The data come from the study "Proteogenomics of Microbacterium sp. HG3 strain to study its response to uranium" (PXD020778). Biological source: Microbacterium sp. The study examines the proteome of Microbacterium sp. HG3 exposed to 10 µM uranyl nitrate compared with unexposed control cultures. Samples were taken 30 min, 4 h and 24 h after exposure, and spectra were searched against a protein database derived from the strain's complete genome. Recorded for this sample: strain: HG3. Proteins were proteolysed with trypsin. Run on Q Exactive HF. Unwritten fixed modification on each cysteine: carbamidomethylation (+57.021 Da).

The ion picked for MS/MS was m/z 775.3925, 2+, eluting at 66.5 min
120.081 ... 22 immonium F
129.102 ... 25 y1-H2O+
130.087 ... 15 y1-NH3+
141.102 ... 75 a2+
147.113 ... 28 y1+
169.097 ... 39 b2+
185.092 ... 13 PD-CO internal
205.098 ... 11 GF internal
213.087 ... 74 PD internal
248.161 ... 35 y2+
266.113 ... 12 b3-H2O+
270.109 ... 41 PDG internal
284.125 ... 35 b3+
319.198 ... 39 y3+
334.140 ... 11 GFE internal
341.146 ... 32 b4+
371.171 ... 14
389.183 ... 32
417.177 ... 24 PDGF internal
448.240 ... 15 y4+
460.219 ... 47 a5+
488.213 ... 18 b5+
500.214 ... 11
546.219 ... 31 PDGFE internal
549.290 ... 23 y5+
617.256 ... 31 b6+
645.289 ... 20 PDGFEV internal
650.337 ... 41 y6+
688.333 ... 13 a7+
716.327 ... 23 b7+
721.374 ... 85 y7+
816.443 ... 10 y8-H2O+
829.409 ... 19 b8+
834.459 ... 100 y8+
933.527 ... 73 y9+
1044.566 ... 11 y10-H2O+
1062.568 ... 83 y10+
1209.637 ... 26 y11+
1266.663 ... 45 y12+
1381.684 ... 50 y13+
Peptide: APDGFEVLATTEATK
Match probability: 99%
Chemical formula: C68H108N16O25; Calculated monoisotopic mass: 1548.7672 Da; Intensity explained: 96%; Backbone bonds with an ion: 13 of 14; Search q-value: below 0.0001; Residues whose order the peaks leave open: A1-P2